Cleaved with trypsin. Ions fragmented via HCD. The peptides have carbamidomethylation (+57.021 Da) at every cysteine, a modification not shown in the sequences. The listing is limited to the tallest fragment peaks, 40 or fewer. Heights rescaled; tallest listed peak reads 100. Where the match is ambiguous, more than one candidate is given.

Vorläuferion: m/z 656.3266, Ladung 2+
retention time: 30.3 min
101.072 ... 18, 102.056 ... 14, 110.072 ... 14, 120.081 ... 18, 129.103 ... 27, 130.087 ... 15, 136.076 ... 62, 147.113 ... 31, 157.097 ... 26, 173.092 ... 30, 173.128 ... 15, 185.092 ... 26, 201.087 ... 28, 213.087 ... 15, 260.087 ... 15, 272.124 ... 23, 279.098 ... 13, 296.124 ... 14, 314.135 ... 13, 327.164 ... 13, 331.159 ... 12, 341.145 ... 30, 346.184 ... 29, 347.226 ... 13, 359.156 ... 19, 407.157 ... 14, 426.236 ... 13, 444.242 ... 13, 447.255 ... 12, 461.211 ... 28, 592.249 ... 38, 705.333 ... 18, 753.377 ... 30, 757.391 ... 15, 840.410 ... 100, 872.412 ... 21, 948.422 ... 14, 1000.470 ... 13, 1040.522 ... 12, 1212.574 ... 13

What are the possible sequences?
VGDSISGAYDTVK
Match probability: 99%

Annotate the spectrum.
147.113 -> y1; 347.226 -> y3; 753.377 -> y7; 840.410 -> y8; 1040.522 -> y10; 1212.574 -> y12; 157.097 -> b2; 272.124 -> b3; 359.156 -> b4; 130.087 -> y1-NH3; 444.242 -> y4-H2O; 341.145 -> b4-H2O; 129.103 -> a2; 331.159 -> a4; 260.087 -> GDS internal; 279.098 -> YD internal; 407.157 -> GAYD internal; 136.076 -> imm Y